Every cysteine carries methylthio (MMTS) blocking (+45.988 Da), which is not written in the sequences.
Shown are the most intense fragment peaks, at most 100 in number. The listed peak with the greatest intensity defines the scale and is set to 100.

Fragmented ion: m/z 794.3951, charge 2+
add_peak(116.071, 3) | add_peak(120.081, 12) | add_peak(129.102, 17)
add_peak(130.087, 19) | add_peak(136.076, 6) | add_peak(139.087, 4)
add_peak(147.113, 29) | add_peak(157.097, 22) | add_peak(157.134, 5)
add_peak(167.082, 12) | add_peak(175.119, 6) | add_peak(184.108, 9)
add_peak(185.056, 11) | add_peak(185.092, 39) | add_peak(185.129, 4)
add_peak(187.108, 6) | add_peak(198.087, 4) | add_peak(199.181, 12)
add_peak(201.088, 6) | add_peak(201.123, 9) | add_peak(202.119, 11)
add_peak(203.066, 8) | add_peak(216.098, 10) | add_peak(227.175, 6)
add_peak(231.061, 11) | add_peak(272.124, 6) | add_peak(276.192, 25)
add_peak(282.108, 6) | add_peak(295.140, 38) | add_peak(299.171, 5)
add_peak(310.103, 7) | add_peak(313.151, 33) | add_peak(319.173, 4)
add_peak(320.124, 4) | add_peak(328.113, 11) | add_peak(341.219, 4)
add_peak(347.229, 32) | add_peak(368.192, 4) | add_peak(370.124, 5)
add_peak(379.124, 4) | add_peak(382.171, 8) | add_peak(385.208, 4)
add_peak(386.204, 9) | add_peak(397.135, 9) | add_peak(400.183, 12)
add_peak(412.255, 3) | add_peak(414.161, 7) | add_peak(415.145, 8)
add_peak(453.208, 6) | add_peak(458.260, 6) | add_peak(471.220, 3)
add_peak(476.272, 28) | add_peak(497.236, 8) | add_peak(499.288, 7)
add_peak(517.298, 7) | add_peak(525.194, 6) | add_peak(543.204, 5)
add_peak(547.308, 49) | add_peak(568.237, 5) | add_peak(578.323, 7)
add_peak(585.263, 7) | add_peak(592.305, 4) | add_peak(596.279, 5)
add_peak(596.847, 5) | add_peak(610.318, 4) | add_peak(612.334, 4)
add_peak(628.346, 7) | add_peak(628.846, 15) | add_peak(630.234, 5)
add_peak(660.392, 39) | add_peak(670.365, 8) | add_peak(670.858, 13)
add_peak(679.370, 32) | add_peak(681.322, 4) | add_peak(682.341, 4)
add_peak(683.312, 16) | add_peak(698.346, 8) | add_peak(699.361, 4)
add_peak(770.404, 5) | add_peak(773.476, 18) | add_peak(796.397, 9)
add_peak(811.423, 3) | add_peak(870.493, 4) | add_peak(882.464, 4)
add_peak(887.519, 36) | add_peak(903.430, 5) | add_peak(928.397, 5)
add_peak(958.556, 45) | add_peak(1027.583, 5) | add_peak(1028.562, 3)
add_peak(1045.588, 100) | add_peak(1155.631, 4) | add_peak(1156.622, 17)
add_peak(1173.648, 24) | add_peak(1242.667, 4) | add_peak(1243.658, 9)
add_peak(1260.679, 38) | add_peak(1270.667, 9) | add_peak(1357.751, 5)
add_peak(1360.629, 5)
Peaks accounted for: -
Plausible peptides: unidentified

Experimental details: The study covers Caenorhabditis elegans and Homo sapiens. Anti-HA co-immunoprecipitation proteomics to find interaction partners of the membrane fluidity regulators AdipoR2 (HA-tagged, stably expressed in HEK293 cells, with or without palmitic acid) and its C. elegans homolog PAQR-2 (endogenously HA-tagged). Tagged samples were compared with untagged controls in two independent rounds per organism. enzyme=trypsin. Fragmentation type: HCD.